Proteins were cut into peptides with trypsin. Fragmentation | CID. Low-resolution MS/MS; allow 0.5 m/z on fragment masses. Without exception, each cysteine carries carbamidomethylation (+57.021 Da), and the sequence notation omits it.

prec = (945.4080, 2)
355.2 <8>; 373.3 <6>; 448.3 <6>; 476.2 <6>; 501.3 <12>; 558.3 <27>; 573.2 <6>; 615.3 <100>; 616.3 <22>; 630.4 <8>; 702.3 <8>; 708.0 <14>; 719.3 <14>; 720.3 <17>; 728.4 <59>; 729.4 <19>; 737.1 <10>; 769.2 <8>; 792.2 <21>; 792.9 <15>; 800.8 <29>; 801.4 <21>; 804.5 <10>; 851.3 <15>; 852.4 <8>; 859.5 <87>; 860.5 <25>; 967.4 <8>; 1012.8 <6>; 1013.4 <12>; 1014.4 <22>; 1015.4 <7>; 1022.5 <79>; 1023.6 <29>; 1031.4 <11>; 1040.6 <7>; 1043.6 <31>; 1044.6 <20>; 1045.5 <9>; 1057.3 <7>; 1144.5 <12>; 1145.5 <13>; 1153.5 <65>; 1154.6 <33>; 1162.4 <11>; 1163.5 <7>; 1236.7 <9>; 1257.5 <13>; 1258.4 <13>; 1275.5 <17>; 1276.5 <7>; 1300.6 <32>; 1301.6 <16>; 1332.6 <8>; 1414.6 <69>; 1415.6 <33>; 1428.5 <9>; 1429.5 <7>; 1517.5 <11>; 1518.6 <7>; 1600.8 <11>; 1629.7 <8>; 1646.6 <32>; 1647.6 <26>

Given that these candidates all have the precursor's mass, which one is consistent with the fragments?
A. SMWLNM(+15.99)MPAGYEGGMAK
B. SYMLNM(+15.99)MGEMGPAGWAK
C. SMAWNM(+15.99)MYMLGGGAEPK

Final answer: C, SMAWNM(+15.99)MYMLGGGAEPK.

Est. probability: 0.99
Peak assignments: y3-H2O = 355.2 | y3 = 373.3 | a4 = 448.3 | b4 = 476.2 | y5 = 501.3 | y6 = 558.3 | b5-NH3 = 573.2 | y7 = 615.3 | y7 13C = 616.3 | y13²⁺ = 708.0 | b6-H2O = 719.3 | b6-NH3 = 720.3 | y8 = 728.4 | y8 13C = 729.4 | y14²⁺ = 800.8 | b7-NH3 = 851.3 | b7-NH3 13C = 852.4 | y9 = 859.5 | y9 13C = 860.5 | b8-H2O = 1013.4 | b8-NH3 = 1014.4 | b8-NH3 13C = 1015.4 | y10 = 1022.5 | y10 13C = 1023.6 | b8 = 1031.4 | b9-H2O = 1144.5 | b9-NH3 = 1145.5 | y11 = 1153.5 | y11 13C = 1154.6 | b9 = 1162.4 | b9 13C = 1163.5 | b10-H2O = 1257.5 | b10-NH3 = 1258.4 | b10 = 1275.5 | b10 13C = 1276.5 | y12 = 1300.6 | y12 13C = 1301.6 | b11 = 1332.6 | y13 = 1414.6 | y13 13C = 1415.6 | b13-H2O = 1428.5 | b14 = 1517.5 | b14 13C = 1518.6 | y14 = 1600.8 | b15-NH3 = 1629.7 | b15 = 1646.6 | b15 13C = 1647.6